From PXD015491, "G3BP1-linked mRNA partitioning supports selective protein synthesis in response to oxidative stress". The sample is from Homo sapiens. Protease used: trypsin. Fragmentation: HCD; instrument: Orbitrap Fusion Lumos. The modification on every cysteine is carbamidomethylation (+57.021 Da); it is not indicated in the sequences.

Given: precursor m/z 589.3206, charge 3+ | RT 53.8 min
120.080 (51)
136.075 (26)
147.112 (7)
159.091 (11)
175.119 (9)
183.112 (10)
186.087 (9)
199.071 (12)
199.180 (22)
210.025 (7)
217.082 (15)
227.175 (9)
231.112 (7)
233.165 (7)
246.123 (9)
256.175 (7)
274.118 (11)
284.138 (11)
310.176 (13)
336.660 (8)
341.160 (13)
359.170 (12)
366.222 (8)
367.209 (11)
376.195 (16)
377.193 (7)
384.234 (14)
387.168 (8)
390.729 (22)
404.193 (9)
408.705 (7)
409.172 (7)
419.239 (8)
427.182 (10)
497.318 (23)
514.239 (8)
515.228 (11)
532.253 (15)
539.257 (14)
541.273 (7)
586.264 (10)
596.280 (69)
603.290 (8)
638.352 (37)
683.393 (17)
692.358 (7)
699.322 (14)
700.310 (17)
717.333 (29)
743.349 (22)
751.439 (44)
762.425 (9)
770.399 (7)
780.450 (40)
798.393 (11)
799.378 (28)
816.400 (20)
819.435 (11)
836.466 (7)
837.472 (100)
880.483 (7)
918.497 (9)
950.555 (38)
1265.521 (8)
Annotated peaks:
Imm-F: 120.080
Imm-W: 159.091
internal AN: 186.087
y2: 256.175
internal PW: 284.138
internal GPW: 341.160
y3-18: 366.222
y3-17: 367.209
y3: 384.234
b4-17: 387.168
y6^2+: 390.729
b4: 404.193
y7^2+: 419.239
y4: 497.318
b5-18: 514.239
b5-17: 515.228
b5: 532.253
b6-17: 586.264
b6: 603.290
y5: 683.393
b7-18: 699.322
b7-17: 700.310
b7: 717.333
y6: 780.450
b8-18: 798.393
b8-17: 799.378
b8: 816.400
y7: 837.472
y8: 950.555
ID: QFGAQANVIGPWIQTK[+8.0142] - almost certain, 99%
Calculated monoisotopic mass: 1764.9403 Da | Precursor error: -0.2 ppm | Explained intensity: 54% | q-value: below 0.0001 | Observed mass: 1764.940 Da | Order not fixed by the main ion series: Q1-A4, T15-K16